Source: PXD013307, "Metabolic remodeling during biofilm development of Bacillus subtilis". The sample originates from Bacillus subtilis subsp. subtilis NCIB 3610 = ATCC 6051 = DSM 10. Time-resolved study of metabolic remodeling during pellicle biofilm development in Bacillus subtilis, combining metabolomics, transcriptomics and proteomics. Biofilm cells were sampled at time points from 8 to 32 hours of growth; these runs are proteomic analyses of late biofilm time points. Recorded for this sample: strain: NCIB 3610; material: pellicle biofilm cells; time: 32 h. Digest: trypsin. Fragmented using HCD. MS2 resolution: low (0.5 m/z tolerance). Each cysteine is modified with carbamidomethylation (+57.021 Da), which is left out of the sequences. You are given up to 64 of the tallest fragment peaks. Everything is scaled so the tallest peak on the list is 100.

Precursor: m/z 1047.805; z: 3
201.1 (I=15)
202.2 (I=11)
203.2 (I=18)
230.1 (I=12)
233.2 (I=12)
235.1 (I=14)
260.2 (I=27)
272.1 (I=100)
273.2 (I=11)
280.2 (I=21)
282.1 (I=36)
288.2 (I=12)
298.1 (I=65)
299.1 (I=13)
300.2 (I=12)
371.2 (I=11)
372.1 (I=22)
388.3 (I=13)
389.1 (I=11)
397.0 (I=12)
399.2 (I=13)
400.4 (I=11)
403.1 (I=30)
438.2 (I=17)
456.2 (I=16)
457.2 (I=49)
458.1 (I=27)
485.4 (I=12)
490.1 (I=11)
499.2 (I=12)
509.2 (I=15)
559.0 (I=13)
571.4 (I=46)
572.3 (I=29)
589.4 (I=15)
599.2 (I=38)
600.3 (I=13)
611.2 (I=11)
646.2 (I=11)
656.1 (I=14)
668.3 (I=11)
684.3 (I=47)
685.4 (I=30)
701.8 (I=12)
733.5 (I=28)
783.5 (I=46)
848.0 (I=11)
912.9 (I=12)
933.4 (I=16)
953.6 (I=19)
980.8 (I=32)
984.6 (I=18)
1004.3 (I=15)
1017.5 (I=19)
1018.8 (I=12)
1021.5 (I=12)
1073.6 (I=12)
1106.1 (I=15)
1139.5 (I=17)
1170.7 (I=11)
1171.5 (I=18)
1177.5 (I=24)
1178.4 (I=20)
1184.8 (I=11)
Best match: TTPVTWDMNCLEEVCGACSM[+15.9949]VINGKPR
Estimated probability: 99%
Calculated mass: 3140.3858 Da
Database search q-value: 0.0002
Protein's organism: Bacillus subtilis
Measured neutral mass: 3140.393 Da
Annotated peaks:
201.1 (I=15) none
202.2 (I=11) none
203.2 (I=18) b2
230.1 (I=12) none
233.2 (I=12) none
235.1 (I=14) none
260.2 (I=27) none
272.1 (I=100) y2
273.2 (I=11) none
280.2 (I=21) none
282.1 (I=36) b3-H2O
288.2 (I=12) none
298.1 (I=65) none
299.1 (I=13) none
300.2 (I=12) none
371.2 (I=11) a4
372.1 (I=22) none
388.3 (I=13) none
389.1 (I=11) none
397.0 (I=12) none
399.2 (I=13) b4
400.4 (I=11) none
403.1 (I=30) none
438.2 (I=17) none
456.2 (I=16) none
457.2 (I=49) y4
458.1 (I=27) none
485.4 (I=12) none
490.1 (I=11) none
499.2 (I=12) none
509.2 (I=15) none
559.0 (I=13) none
571.4 (I=46) y5
572.3 (I=29) none
589.4 (I=15) y10++
599.2 (I=38) none
600.3 (I=13) none
611.2 (I=11) none
646.2 (I=11) none
656.1 (I=14) none
668.3 (I=11) b6-H2O
684.3 (I=47) y6
685.4 (I=30) none
701.8 (I=12) none
733.5 (I=28) y13++
783.5 (I=46) y7
848.0 (I=11) none
912.9 (I=12) none
933.4 (I=16) none
953.6 (I=19) none
980.8 (I=32) y25+++
984.6 (I=18) none
1004.3 (I=15) none
1017.5 (I=19) y9
1018.8 (I=12) none
1021.5 (I=12) none
1073.6 (I=12) none
1106.1 (I=15) none
1139.5 (I=17) none
1170.7 (I=11) none
1171.5 (I=18) none
1177.5 (I=24) y10
1178.4 (I=20) y10 iso1
1184.8 (I=11) none